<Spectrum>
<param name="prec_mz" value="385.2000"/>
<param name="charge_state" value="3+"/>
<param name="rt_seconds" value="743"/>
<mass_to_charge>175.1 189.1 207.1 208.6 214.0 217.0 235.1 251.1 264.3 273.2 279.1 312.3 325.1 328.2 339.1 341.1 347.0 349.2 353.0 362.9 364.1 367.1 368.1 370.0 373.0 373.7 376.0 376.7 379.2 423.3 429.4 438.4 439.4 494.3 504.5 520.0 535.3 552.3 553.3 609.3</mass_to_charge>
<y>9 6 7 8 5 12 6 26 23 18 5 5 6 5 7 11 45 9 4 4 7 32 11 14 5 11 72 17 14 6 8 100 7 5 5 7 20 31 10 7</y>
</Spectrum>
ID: DYSKDEIRK - strong, 95%
Modifications: none
Mass error: +0.6 ppm
Intensity explained: 42%
Bond coverage: 6 of 8
Neutral mass: 1152.578 Da
Residues the ladder does not order: S3-K4, I7-R8
Fragment assignments: 251.1 (a2), 273.2 (y4++), 279.1 (b2), 347.0 (y8+++), 370.0 (b6++), 379.2 (p-H2O+++), 429.4 (y7-H2O++), 438.4 (y7++), 494.3 (b4), 504.5 (b8++), 520.0 (y8++), 609.3 (b5)

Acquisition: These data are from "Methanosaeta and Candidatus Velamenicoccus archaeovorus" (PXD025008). Proteolysis was carried out with trypsin. Instrument = LTQ Orbitrap Velos; fragmentation = CID. Fragments were measured at unit resolution, so match them within 0.5 m/z.